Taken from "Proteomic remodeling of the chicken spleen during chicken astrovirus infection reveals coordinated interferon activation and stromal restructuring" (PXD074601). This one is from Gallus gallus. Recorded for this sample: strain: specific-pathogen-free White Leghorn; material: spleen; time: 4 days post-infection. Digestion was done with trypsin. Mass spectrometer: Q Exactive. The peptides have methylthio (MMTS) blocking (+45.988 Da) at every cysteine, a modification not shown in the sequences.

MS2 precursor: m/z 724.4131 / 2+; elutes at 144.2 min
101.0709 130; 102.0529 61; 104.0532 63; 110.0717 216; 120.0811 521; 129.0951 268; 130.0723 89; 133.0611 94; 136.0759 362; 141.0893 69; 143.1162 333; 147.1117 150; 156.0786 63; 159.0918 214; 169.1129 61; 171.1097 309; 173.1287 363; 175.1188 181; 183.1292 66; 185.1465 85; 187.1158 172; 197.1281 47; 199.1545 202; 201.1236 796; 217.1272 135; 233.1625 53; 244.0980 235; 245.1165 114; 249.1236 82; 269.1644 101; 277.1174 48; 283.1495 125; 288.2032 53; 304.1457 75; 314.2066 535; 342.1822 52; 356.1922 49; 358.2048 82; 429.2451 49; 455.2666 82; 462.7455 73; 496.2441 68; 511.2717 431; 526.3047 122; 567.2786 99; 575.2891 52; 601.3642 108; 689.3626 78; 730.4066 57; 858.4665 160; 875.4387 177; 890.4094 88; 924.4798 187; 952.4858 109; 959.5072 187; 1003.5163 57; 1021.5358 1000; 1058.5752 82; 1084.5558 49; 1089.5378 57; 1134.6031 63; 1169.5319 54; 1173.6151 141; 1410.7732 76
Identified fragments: 147.1117: y1 | 496.2441: y4 | 567.2786: y5 | 924.4798: y8 | 462.7455: y8++ | 1021.5358: y9 | 511.2717: y9++ | 1134.6031: y10 | 201.1236: b2 | 314.2066: b3 | 1003.5163: y9-H2O | 173.1287: a2 | 342.1822: internal PPF | 455.2666: internal IPPF | 526.3047: internal PPFLA | 689.3626: internal PPFLAY | 120.0811: Imm-F | 136.0759: Imm-Y
Proposed peptide: SIIIPPFLAYGEK
Estimated confidence: 0.99
Molecular formula: C71H110N14O18; Theoretical neutral mass: 1446.8123 Da; Error: -0.4 ppm; Backbone bonds with an ion: 7 of 12; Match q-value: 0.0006; From protein: peptidylprolyl isomerase (FKBP10, A0A8V0ZPD8); Residues: 211-223; Species: Gallus gallus